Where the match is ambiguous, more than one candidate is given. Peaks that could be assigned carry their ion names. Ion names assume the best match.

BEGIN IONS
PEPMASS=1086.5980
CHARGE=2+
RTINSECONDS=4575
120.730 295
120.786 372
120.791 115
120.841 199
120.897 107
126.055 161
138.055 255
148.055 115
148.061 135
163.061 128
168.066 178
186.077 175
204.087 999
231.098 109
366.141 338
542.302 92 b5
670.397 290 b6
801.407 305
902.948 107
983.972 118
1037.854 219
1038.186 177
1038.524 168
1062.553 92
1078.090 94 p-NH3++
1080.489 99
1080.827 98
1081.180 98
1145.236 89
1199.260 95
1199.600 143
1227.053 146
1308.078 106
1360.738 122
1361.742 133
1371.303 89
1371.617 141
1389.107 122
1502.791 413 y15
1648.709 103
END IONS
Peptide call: PLVTMKPGSGTLVINIMSEGK (possible)
Neutral mass: 2171.181 Da

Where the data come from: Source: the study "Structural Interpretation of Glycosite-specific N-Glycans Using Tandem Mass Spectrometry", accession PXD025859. Conditions of this sample: organism: Mus musculus; material: brain; treatment: sialidase. The enzyme used for digestion was trypsin. Run on Orbitrap Fusion Lumos, fragmented with HCD.